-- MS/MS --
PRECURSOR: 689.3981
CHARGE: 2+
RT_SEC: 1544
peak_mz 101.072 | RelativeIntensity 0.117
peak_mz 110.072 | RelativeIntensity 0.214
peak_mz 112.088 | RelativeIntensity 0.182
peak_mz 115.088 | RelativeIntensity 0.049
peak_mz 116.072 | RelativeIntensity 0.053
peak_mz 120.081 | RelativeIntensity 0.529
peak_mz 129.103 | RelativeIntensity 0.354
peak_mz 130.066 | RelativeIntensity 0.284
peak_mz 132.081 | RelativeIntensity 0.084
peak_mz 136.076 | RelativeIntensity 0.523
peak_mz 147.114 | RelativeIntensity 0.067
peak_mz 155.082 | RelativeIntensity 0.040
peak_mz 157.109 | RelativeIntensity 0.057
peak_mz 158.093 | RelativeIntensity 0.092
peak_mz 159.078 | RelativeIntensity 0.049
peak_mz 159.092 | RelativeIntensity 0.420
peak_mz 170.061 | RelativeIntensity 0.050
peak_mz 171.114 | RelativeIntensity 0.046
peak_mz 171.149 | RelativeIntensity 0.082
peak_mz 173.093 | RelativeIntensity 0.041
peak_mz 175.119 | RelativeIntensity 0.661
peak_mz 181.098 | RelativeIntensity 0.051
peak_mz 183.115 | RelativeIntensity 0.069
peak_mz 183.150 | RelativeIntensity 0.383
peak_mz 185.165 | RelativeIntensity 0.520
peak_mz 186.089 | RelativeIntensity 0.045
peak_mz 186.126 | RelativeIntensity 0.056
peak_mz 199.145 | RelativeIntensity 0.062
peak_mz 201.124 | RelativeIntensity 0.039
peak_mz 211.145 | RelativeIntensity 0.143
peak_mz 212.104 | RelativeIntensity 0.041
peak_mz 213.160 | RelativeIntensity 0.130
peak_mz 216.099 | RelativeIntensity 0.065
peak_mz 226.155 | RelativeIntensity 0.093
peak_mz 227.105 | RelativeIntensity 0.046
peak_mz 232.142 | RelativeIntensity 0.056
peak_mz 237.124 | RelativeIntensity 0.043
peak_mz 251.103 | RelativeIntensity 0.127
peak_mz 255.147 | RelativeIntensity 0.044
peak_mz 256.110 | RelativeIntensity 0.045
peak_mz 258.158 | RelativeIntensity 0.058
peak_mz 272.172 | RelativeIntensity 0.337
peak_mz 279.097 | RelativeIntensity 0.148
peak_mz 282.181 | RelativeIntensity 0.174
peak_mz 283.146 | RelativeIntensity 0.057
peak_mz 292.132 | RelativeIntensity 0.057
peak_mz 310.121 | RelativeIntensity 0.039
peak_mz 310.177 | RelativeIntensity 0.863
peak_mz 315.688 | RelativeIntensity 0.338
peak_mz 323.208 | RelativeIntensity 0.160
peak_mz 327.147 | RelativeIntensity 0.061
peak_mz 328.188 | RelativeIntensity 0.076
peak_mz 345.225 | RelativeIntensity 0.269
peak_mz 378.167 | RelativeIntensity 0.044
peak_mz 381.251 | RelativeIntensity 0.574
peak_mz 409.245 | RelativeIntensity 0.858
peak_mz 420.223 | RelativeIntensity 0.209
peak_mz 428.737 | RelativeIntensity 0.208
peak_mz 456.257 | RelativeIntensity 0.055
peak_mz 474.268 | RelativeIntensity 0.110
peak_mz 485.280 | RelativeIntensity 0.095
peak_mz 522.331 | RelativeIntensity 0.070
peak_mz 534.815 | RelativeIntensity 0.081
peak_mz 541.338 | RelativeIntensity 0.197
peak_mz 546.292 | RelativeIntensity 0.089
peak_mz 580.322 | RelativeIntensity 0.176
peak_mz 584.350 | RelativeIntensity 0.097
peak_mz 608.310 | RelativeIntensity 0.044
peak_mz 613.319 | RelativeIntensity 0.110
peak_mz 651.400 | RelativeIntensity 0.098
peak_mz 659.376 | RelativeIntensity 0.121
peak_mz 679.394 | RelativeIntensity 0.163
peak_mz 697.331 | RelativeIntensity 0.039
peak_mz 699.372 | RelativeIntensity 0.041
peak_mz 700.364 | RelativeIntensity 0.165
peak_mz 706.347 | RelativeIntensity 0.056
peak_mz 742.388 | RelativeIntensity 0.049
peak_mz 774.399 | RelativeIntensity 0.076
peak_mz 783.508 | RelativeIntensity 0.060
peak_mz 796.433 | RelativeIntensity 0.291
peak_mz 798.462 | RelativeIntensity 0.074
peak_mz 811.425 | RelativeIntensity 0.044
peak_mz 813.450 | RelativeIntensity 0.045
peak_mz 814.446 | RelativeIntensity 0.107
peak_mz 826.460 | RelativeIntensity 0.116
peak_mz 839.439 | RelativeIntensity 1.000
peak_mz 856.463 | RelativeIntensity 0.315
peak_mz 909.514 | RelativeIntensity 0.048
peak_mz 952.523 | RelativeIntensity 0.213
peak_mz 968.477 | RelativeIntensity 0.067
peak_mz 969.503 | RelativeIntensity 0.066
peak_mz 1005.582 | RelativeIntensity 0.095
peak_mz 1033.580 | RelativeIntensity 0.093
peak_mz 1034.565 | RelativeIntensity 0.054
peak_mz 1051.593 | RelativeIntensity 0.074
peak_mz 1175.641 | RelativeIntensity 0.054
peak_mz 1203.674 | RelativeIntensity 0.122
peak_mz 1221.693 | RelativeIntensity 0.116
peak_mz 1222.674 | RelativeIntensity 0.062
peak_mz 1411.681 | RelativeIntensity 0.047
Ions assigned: none
Peptide call: no peptide assigned
Observed mass: 1376.782 Da

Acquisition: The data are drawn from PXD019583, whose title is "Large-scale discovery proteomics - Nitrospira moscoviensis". The material is from Nitrospira moscoviensis. Recorded for this sample: strain: M-1; genome: NZ_CP011801.1; material: cells; medium: NOB mineral salts medium with nitrite; setting: membrane bioreactor, steady state; extract: membrane protein fraction (DDM solubilised). Proteins were proteolysed with trypsin. For these measurements the instrument was Q Exactive.